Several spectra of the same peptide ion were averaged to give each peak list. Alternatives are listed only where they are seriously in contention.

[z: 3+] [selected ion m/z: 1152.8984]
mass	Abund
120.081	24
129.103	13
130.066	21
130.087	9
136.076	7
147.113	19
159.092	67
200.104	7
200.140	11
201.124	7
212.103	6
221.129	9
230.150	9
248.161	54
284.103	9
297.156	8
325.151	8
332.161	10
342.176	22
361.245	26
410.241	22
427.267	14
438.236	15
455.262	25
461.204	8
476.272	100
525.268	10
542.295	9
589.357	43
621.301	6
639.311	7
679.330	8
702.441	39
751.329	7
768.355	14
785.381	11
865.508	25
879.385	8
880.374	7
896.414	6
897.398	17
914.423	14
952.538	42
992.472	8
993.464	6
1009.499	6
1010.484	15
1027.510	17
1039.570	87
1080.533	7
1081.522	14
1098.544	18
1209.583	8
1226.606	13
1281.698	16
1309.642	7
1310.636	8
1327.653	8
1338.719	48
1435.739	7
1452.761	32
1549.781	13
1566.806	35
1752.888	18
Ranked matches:
#1 GGLNLSNEELAQTFTEWNNGELSSYLIDITK (0.99)
Elemental formula: C152H234N38O54; Monoisotopic mass: 3455.6733 Da; Matched intensity: 88%; Order not fixed by the main ion series: G1-N4, N7-E8, F14-E16, E21-L22
Fragment ions:
  120.081 Imm-F
  129.103 y1-18
  130.087 y1-17
  136.076 Imm-Y
  147.113 y1
  159.092 Imm-W
  200.104 AQ internal
  200.140 a3
  201.124 LS internal
  230.150 y2-18
  248.161 y2
  325.151 b4-17
  342.176 b4
  361.245 y3
  427.267 a5
  438.236 b5-17
  455.262 b5
  476.272 y4
  525.268 b6-17
  542.295 b6
  589.357 y5
  639.311 b7-17
  702.441 y6
  768.355 b8-17
  785.381 b8
  865.508 y7
  896.414 b9-18
  897.398 b9-17
  914.423 b9
  952.538 y8
  1009.499 b10-18
  1010.484 b10-17
  1027.510 b10
  1039.570 y9
  1080.533 b11-18
  1081.522 b11-17
  1098.544 b11
  1209.583 b12-17
  1226.606 b12
  1281.698 y11
  1309.642 b13-18
  1310.636 b13-17
  1327.653 b13
  1338.719 y12
  1435.739 y13-17
  1452.761 y13
  1549.781 y14-17
  1566.806 y14
  1752.888 y15

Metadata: The material is from Escherichia coli. Ion dissociation was performed by HCD.